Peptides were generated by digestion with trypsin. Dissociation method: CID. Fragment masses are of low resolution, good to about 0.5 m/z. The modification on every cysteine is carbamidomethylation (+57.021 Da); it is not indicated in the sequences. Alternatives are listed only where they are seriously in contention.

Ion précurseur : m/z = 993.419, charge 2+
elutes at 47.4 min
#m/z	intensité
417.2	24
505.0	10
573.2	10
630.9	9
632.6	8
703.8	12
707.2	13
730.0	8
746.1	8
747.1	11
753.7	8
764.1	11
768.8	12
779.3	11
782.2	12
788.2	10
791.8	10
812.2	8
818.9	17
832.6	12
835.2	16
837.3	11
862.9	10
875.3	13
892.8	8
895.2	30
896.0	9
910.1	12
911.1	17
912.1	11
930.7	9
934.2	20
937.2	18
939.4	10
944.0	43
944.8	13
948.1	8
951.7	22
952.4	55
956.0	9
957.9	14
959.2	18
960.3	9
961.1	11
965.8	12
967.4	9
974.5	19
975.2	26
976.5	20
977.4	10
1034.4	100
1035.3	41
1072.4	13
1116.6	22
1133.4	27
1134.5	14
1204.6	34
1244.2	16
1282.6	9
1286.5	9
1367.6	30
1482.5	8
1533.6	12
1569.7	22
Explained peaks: 417.2 y3 | 782.2 b6 | 835.2 b7-H2O | 952.4 b8 | 977.4 y8 | 1034.4 y9 | 1035.3 y9 isotope | 1133.4 y10 | 1134.5 y10 isotope | 1204.6 y11 | 1367.6 y12 | 1569.7 b14
Sequence: ECDDVYAVGDCATINQR - 99%
Modified residues: only the fixed ones
Bond coverage: 6 of 16
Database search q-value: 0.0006
Residues the ladder does not order: E1-V5, D10-I14, N15-R17